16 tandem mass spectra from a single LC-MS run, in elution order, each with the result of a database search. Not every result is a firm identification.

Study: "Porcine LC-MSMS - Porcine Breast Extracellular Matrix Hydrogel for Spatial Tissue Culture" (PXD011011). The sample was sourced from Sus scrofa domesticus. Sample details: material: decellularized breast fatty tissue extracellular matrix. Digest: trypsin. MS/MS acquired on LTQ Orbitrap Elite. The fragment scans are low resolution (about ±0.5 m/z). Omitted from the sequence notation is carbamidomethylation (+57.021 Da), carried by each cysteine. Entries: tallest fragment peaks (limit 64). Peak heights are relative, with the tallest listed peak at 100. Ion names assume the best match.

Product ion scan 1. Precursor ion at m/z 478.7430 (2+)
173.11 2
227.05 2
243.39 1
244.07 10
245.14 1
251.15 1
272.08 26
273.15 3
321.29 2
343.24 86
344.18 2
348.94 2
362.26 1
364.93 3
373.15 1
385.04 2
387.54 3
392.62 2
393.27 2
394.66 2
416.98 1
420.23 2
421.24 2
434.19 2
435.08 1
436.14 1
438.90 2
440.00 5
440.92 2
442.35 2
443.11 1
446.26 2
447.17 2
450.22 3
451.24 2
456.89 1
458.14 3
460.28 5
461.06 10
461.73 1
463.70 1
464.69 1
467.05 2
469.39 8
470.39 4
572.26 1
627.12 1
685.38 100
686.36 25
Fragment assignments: 244.07 -> a3+, 272.08 -> b3+, 343.24 -> y7++, 385.04 -> b4+, 458.14 -> y4+, 469.39 -> precursor-H2O++, 685.38 -> y7+, 686.36 -> y7+ isotope
Possible peptides:
* DGVP[+15.9949]GGP[+15.9949]GLR - 0.75

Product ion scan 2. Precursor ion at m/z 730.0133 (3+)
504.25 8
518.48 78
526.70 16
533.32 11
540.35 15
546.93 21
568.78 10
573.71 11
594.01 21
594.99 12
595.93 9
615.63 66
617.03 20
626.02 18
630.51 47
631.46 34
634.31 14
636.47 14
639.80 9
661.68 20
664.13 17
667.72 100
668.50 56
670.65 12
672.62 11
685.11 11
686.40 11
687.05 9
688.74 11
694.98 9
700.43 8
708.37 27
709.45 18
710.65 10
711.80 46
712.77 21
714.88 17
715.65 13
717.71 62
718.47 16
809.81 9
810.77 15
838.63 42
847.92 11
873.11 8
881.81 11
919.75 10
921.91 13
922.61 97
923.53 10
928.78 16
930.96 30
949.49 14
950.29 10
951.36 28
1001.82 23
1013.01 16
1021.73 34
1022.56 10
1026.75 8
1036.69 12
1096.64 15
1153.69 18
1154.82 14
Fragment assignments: 518.48 -> y11++, 546.93 -> y12++, 615.63 -> y20+++, 626.02 -> b14++, 708.37 -> b8-H2O+, 809.81 -> y17++, 838.63 -> y18++, 922.61 -> y20++, 928.78 -> b21++, 1001.82 -> y22++, 1021.73 -> b23++, 1096.64 -> b12+
Possible peptides:
* GETGPAGRP[+15.9949]GEAGPP[+15.9949]GPP[+15.9949]GPAGEK - 0.30

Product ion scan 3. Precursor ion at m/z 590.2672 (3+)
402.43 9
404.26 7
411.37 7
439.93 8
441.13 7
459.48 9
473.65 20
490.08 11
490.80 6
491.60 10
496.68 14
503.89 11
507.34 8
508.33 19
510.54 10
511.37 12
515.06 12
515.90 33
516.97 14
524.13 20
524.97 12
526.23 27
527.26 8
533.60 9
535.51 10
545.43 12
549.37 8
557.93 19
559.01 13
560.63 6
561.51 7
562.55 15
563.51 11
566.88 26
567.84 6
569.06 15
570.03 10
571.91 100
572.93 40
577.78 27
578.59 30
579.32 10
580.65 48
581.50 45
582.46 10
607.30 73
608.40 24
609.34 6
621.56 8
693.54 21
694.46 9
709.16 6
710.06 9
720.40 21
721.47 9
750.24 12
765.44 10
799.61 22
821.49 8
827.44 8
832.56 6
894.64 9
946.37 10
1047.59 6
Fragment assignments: 411.37 -> y7++, 473.65 -> b8++, 508.33 -> y4+, 571.91 -> b10-H2O++, 580.65 -> b10++, 607.30 -> y5+, 608.40 -> y5+ isotope, 720.40 -> y6+, 721.47 -> y6+ isotope, 821.49 -> y7+, 946.37 -> b8+, 1047.59 -> b9+
Possible peptides:
* FDM[+15.9949]HGDINTIVCNSK at M+2 - 0.85
* FDMH[+15.9949]GDINTIVCNSK at M+2 - 0.10
Too few site-determining ions to place the modification firmly.

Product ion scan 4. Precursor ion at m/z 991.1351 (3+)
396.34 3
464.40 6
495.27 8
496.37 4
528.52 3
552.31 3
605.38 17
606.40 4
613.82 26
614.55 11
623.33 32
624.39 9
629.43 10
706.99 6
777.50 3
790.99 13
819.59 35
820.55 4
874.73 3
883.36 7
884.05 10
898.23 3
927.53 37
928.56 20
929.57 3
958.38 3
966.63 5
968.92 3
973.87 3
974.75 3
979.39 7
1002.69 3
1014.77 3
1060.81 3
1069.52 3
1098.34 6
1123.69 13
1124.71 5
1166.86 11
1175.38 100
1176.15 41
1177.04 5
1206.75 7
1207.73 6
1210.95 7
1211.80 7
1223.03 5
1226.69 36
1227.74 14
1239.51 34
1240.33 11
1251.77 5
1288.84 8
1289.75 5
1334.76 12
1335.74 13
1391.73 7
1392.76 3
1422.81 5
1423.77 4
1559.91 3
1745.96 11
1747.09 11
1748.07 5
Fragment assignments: 396.34 -> b5+, 464.40 -> y10++, 495.27 -> b6+, 528.52 -> y6+, 552.31 -> b7+, 605.38 -> b8-H2O+, 606.40 -> b8-H2O+ isotope, 613.82 -> y13++, 623.33 -> b8+, 624.39 -> b8+ isotope, 629.43 -> y7+, 706.99 -> y15++, 777.50 -> b10+, 790.99 -> y17++, 819.59 -> y18++, 927.53 -> y10+, 928.56 -> y10+ isotope, 1002.69 -> b12+, 1098.34 -> y23++, 1166.86 -> y25-NH3++, 1175.38 -> y25++, 1206.75 -> b14+, 1207.73 -> b14+ isotope, 1210.95 -> y26++, 1226.69 -> y13+, 1227.74 -> y13+ isotope, 1239.51 -> y27++, 1288.84 -> y28++, 1334.76 -> b15+, 1391.73 -> b16+, 1392.76 -> b16+ isotope, 1559.91 -> b18+, 1745.96 -> b20+, 1747.09 -> b20+ isotope
Possible peptides:
* GPP[+15.9949]GAVGAPGPQGFQGPAGEP[+15.9949]GEP[+15.9949]GQTGPAGAR - 0.35

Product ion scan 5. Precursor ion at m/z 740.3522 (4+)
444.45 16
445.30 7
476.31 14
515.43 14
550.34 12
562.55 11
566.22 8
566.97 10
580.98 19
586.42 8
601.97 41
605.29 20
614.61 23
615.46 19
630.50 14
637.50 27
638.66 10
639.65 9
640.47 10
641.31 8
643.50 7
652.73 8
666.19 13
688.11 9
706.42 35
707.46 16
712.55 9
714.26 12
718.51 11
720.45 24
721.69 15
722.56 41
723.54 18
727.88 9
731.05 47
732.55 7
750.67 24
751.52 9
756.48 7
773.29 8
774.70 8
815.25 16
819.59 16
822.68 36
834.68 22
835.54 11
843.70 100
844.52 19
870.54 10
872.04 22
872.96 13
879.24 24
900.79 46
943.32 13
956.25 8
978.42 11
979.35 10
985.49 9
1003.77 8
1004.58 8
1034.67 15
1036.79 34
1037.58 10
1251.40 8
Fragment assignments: 444.45 -> y9++, 515.43 -> y5+, 550.34 -> b6+, 586.42 -> y18+++, 601.97 -> b14++, 630.50 -> y6+, 666.19 -> b16++, 720.45 -> b8+, 756.48 -> y8-H2O+, 843.70 -> y17++, 943.32 -> y20++, 978.42 -> y21++, 985.49 -> b11-H2O+, 1036.79 -> b23++, 1251.40 -> b28++
Possible peptides:
* GPP[+15.9949]GPQGLP[+15.9949]GLAGAAGEP[+15.9949]GRDGNP[+15.9949]GSDGLP[+15.9949]GR - 0.35

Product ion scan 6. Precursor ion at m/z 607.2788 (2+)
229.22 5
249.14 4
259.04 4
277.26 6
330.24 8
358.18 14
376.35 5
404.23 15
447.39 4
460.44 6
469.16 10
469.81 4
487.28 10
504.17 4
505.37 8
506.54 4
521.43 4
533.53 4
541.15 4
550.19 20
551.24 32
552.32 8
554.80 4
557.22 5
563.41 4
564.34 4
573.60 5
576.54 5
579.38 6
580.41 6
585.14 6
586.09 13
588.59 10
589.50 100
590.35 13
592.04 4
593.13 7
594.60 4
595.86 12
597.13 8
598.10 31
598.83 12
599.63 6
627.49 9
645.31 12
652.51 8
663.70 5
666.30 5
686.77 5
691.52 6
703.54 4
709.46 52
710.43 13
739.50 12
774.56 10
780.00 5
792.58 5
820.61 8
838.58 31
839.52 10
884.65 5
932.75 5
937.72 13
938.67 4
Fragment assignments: 249.14 -> a2+, 277.26 -> b2+, 358.18 -> b3-H2O+, 376.35 -> b3+, 404.23 -> y3+, 487.28 -> b4-H2O+, 505.37 -> b4+, 506.54 -> b4+ isotope, 551.24 -> y4+, 552.32 -> y4+ isotope, 598.10 -> precursor-H2O++, 645.31 -> b6-H2O+, 652.51 -> y5+, 691.52 -> y6-H2O+, 709.46 -> y6+, 710.43 -> y6+ isotope, 792.58 -> b7-H2O+, 820.61 -> y7-H2O+, 838.58 -> y7+, 839.52 -> y7+ isotope, 937.72 -> y8+, 938.67 -> y8+ isotope
Possible peptides:
* EFVEGTFTFH - 0.99

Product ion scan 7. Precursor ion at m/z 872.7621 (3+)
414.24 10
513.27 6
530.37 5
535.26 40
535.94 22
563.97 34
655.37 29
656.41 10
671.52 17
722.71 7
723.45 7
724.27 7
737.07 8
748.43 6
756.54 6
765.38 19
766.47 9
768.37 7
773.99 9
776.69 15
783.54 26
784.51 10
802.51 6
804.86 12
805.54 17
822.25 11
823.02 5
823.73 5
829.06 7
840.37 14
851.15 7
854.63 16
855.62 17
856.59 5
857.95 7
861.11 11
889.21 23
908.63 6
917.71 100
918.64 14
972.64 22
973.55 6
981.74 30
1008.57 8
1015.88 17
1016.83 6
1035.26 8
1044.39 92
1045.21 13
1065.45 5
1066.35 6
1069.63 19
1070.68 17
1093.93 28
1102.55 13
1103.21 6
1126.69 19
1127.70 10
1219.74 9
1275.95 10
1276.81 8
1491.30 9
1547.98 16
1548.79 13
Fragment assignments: 414.24 -> y4+ or b5-NH3+, 513.27 -> b6-NH3+, 530.37 -> b6+, 535.26 -> y11++, 563.97 -> y12++, 655.37 -> y7+, 656.41 -> y7+ isotope, 671.52 -> y15++, 737.07 -> b18-H2O++, 765.38 -> b9-H2O+ or b19-H2O++, 776.69 -> y17++, 783.54 -> b9+, 784.51 -> b9+ isotope, 802.51 -> y8+, 804.86 -> y18++, 840.37 -> b10+ or y19++, 889.21 -> y20++, 917.71 -> y21++, 972.64 -> y10+, 973.55 -> y10+ isotope, 981.74 -> b23++, 1008.57 -> b12+, 1015.88 -> y23++, 1035.26 -> y24-H2O++, 1044.39 -> y24++, 1065.45 -> b13+, 1069.63 -> y11+, 1093.93 -> y25++, 1126.69 -> y12+, 1127.70 -> y12+ isotope, 1275.95 -> b15+, 1276.81 -> b15+ isotope, 1547.98 -> b19+, 1548.79 -> b19+ isotope
Possible peptides:
* GNDGSVGPVGPAGPIGSAGPP[+15.9949]GFP[+15.9949]GAP[+15.9949]GPK - 0.35

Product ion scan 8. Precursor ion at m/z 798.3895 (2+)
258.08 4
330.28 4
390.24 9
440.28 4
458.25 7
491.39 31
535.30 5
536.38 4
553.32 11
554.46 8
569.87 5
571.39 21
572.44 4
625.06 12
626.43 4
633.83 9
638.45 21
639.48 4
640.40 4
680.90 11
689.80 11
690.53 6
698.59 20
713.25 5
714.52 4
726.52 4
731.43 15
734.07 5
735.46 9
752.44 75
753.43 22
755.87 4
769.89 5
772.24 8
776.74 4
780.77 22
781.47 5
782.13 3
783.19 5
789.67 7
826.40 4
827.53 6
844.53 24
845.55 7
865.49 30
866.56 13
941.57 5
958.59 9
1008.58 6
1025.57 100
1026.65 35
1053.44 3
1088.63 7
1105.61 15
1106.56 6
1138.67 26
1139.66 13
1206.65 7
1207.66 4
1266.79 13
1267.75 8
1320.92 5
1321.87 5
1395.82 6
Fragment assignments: 330.28 -> b3+, 390.24 -> y3+, 440.28 -> b4-H2O+, 458.25 -> b4+, 491.39 -> y4+, 553.32 -> b5-H2O+, 569.87 -> y9++, 571.39 -> b5+, 572.44 -> b5+ isotope, 625.06 -> y10-H2O++, 633.83 -> y10++, 638.45 -> y5+, 639.48 -> y5+ isotope, 698.59 -> y11++, 714.52 -> b6-NH3+, 731.43 -> b6+, 735.46 -> y6-NH3+, 752.44 -> y6+, 753.43 -> y6+ isotope, 789.67 -> precursor-H2O++, 827.53 -> b7-NH3+, 844.53 -> b7+, 845.55 -> b7+ isotope, 865.49 -> y7+, 866.56 -> y7+ isotope, 941.57 -> b8-NH3+, 958.59 -> b8+, 1008.58 -> y8-NH3+, 1025.57 -> y8+, 1026.65 -> y8+ isotope, 1088.63 -> b9-NH3+, 1105.61 -> b9+, 1106.56 -> b9+ isotope, 1138.67 -> y9+, 1139.66 -> y9+ isotope, 1206.65 -> b10+, 1207.66 -> b10+ isotope, 1266.79 -> y10+, 1267.75 -> y10+ isotope, 1395.82 -> y11+
Possible peptides:
* SLEQLCINFTNEK - 0.99

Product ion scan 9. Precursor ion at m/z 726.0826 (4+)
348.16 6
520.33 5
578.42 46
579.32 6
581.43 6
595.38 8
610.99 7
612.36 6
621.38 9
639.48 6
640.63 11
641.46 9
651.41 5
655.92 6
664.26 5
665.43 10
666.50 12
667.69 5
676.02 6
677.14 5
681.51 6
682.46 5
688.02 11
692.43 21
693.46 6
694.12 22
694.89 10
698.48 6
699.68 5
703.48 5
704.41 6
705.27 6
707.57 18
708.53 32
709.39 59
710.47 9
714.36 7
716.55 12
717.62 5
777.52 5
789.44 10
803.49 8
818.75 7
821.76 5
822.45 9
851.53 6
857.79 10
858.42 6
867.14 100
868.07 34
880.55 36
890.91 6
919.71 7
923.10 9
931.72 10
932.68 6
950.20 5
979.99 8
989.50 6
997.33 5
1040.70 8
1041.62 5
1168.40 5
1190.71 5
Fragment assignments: 578.42 -> y14+++, 621.38 -> y15+++, 665.43 -> b6+, 789.44 -> y20+++ or y12++, 803.49 -> b8-H2O+, 822.45 -> y21+++, 867.14 -> y14++, 880.55 -> y23+++ or a9+, 931.72 -> y15++, 1040.70 -> y17++, 1168.40 -> b11+
Possible peptides:
* DFSSVEGVSMEPGTFNVYPCYHLHK at M+1 - 0.70

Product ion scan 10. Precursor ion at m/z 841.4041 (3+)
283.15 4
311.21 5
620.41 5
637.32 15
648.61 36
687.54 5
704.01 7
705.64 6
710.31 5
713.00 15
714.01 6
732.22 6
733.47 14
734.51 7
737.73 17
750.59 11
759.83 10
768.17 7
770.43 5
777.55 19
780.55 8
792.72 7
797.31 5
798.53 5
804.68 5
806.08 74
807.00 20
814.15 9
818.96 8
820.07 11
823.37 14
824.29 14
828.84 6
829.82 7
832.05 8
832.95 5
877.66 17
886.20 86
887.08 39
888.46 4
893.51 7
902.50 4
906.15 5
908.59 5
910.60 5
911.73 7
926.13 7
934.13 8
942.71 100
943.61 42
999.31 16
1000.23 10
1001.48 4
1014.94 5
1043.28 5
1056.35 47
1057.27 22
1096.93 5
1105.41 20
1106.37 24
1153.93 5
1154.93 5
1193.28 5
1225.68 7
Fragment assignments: 283.15 -> a2+, 311.21 -> b2+, 620.41 -> b5-NH3+, 637.32 -> b5+, 648.61 -> y12++, 713.00 -> y13++, 733.47 -> b6-NH3+, 734.51 -> b6-NH3+ isotope, 737.73 -> y20+++, 750.59 -> b6+, 777.55 -> y14++, 798.53 -> b14++, 806.08 -> y15++, 886.20 -> y16++, 893.51 -> b7-NH3+, 910.60 -> b7+, 926.13 -> b17++, 942.71 -> y17++, 999.31 -> y18++, 1056.35 -> y19++, 1105.41 -> y20++, 1225.68 -> b10+
Possible peptides:
* FYVNLLCGEEPGSEAALHFNPR at M+2 - 0.90

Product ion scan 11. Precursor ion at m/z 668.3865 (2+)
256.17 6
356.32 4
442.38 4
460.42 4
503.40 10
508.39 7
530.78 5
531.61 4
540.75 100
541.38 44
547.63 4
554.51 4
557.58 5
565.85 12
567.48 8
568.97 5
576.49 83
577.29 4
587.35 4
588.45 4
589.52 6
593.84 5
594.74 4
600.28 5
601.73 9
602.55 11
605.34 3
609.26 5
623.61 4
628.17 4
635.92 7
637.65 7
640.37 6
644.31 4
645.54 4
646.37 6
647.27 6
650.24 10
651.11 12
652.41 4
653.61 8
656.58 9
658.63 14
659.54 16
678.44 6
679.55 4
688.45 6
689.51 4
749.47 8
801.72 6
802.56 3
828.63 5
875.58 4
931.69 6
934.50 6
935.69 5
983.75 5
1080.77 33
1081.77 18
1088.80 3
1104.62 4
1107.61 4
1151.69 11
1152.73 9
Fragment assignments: 256.17 -> b3+, 508.39 -> y4+, 540.75 -> y10++, 567.48 -> y11-H2O++, 576.49 -> y11++, 587.35 -> b6+, 640.37 -> b7-H2O+, 659.54 -> precursor-H2O++, 678.44 -> y6+, 679.55 -> y6+ isotope, 749.47 -> y7+, 828.63 -> b9+, 983.75 -> y9+, 1080.77 -> y10+, 1081.77 -> y10+ isotope, 1088.80 -> b11+, 1151.69 -> y11+, 1152.73 -> y11+ isotope
Possible peptides:
* AIAPSFAGIFLTK - 0.99

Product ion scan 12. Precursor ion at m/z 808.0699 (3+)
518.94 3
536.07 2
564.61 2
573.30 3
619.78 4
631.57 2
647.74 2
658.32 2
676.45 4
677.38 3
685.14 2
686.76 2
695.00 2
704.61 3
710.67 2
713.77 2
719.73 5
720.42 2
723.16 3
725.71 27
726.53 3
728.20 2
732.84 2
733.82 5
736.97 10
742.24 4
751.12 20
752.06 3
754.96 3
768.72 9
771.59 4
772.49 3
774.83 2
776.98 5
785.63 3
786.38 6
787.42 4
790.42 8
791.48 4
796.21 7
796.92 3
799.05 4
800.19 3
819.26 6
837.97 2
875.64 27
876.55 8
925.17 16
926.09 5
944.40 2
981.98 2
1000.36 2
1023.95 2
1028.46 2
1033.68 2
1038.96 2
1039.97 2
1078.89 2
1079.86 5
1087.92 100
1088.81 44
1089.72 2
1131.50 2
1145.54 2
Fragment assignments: 573.30 -> b5+, 619.78 -> y11++, 676.45 -> y12++, 725.71 -> y20+++, 768.72 -> y14++, 875.64 -> y16++, 925.17 -> y17++, 1087.92 -> y20++
Possible peptides:
* CSPDLVLTALLSDNHGATYAFR at M+1 - 0.99

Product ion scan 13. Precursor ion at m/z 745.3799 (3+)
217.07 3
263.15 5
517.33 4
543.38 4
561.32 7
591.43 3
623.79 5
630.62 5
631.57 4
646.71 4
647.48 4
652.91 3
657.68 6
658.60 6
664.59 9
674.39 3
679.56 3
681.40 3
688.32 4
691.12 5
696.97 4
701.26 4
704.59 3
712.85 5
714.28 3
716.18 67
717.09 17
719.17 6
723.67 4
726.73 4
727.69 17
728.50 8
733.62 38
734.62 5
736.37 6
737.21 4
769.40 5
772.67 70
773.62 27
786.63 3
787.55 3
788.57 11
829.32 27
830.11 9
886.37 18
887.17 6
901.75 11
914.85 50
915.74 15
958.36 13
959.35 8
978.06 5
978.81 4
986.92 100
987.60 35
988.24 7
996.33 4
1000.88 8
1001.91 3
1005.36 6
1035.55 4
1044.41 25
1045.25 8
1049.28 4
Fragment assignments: 263.15 -> b2+, 716.18 -> y12++, 772.67 -> y13++, 829.32 -> y14++, 886.37 -> y15++, 914.85 -> y16++, 958.36 -> y17++, 986.92 -> y18++, 1044.41 -> b19++ or y19++
Possible peptides:
* FDGSGNLLGQFSAVRDFLYK - 0.90

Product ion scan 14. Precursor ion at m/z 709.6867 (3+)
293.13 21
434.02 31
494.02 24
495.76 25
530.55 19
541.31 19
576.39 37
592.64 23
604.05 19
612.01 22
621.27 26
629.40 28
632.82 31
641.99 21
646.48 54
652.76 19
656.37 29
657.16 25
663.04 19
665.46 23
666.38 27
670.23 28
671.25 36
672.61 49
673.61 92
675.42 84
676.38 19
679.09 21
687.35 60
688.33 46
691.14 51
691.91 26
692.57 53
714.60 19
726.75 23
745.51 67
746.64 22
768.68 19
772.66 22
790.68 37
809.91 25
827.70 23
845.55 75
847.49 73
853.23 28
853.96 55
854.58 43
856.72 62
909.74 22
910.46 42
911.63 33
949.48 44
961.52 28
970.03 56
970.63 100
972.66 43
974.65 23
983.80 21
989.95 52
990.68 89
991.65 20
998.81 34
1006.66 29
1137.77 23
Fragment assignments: 576.39 -> b5+, 641.99 -> b11++, 675.42 -> b6+, 676.38 -> b6+ isotope, 845.55 -> y9+, 847.49 -> b16-H2O++, 856.72 -> b16++, 970.03 -> b18++, 974.65 -> y10+, 990.68 -> b9+, 991.65 -> b9+ isotope, 998.81 -> b19++, 1137.77 -> y11+
Possible peptides:
* FVSEIVDTVYEGGDSIQVGL - 0.90

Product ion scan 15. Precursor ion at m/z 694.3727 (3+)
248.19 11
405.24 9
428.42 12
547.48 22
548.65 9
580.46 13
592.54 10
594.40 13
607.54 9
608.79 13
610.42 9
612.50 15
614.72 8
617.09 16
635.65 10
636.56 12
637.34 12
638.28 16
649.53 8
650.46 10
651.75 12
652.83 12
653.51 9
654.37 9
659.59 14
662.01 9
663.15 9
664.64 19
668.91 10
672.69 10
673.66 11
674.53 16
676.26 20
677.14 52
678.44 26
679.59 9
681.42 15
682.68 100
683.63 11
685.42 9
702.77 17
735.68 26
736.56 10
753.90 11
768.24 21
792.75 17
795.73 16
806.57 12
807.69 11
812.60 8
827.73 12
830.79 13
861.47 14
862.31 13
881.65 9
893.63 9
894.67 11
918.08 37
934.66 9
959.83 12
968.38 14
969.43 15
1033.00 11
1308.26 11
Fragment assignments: 248.19 -> y2+, 428.42 -> b5+, 547.48 -> y4+, 548.65 -> y4+ isotope, 594.40 -> b7-H2O+, 612.50 -> b7+, 635.65 -> y10++, 678.44 -> y5+, 679.59 -> y5+ isotope, 681.42 -> b8-H2O+, 702.77 -> b14++, 735.68 -> y12++, 768.24 -> b15++, 806.57 -> y6+, 812.60 -> b9+, 827.73 -> y14++, 934.66 -> y7+, 968.38 -> b18++
Possible peptides:
* IGGSILASLSTFQQMWITK - 0.90

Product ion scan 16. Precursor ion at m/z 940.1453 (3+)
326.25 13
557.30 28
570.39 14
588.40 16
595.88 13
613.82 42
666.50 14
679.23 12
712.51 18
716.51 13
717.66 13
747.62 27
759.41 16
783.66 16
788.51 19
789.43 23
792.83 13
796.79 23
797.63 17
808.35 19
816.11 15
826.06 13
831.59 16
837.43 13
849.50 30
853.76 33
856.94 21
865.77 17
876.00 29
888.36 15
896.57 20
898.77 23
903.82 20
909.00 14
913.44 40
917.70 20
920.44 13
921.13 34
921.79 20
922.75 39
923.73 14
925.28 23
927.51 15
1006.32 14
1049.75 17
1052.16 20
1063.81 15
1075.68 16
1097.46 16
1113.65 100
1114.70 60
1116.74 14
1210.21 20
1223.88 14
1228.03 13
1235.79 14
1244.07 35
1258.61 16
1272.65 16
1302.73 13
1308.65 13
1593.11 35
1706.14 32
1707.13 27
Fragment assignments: 570.39 -> b5-H2O+ or y5-H2O+, 588.40 -> y5+ or b5+, 717.66 -> y6+, 747.62 -> b13++, 788.51 -> y7+, 853.76 -> b15++, 1063.81 -> y19-H2O++, 1113.65 -> y10+, 1114.70 -> y10+ isotope, 1244.07 -> b23++, 1593.11 -> b14+, 1706.14 -> b15+, 1707.13 -> b15+ isotope
Possible peptides:
* EVYVPSSIFQDDLVIPDIAEPGTWK - 0.85